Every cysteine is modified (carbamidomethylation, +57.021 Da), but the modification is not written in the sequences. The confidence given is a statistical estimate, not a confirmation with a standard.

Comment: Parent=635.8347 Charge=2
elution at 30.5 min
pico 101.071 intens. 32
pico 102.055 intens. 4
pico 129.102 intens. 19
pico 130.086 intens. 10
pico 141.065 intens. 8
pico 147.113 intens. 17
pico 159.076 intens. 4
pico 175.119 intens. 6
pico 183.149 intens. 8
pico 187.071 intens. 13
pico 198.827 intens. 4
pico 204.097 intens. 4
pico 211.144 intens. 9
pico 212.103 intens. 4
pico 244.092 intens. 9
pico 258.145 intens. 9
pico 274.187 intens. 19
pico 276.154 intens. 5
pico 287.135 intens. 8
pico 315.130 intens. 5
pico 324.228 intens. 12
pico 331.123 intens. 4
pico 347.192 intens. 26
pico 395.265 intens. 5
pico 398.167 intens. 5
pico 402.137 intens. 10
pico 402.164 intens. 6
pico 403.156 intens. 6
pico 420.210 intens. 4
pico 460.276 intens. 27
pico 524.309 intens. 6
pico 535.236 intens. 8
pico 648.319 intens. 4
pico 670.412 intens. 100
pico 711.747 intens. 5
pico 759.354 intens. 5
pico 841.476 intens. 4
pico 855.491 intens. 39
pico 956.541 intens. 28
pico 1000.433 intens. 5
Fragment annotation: 147.113 = y_1+, 276.154 = y_2+, 347.192 = y_3+, 460.276 = y_4+, 670.412 = y_6+, 855.491 = y_8+, 956.541 = y_9+, 187.071 = b_2+, 315.130 = b_3+, 129.102 = y_1-H2O+, 130.086 = y_1-NH3+, 258.145 = y_2-H2O+, 398.167 = b_4-H2O+, 159.076 = a_2+, 287.135 = a_3+, 183.149 = internal PI-CO, 211.144 = internal PI, 244.092 = internal DQ, 324.228 = internal PII, 395.265 = internal PIIA, 402.164 = internal DQTG, 524.309 = internal PIIAE, 101.071 = imm(Q), 102.055 = imm(E)
Match: ADQTGQPIIAEK (confidence 99%)
Calculated monoisotopic mass: 1269.6565 Da; Explained intensity: 80%; Order taken from the database: A1-D2, G5-Q6, P7-I8

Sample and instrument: The origin of the sample is Schistosoma mansoni. Sample details: material: esophageal fragment of adult worm; time: adult, 45 days after mouse infection. Proteins were cut into peptides with trypsin. Tandem mass spectra were obtained on Q Exactive HF.